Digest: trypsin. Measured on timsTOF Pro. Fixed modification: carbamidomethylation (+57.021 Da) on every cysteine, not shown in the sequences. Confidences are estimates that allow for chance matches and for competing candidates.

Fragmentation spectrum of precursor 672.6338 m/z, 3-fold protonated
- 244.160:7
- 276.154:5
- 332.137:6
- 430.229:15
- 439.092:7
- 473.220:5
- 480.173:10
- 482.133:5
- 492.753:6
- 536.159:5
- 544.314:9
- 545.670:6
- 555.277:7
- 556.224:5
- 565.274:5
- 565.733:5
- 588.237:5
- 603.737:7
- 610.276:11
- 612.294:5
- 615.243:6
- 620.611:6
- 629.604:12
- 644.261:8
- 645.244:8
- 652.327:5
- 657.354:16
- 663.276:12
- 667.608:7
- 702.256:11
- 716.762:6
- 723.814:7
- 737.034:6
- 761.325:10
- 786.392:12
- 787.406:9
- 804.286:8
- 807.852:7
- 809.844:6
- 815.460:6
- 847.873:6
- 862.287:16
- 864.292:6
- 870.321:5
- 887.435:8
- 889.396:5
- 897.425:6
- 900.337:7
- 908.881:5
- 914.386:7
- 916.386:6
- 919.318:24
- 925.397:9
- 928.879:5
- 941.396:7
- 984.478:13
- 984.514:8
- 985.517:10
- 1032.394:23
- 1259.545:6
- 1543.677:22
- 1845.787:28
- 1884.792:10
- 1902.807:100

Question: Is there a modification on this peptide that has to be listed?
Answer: No, none.

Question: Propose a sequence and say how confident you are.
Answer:
- IGCAAHFCDPTENLGPEK: 99%

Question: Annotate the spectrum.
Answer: 276.154 is y2, 430.229 is y4, 657.354 is y6, 786.392 is y7, 887.435 is y8, 984.514 is y9, 492.753 is y9++, 1259.545 is y11, 1543.677 is y13, 807.852 is y14++, 1845.787 is y16, 1902.807 is y17, 473.220 is b5, 610.276 is b6, 1032.394 is b9, 914.386 is y16-H2O++, 1884.792 is y17-H2O, 556.224 is b10-H2O++, 555.277 is internal PTENL, 612.294 is internal PTENLG

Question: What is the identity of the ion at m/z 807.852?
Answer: What appears at m/z 807.852 is y14++, namely the last 14 residues (AHFCDPTENLGPEK), charge 2+.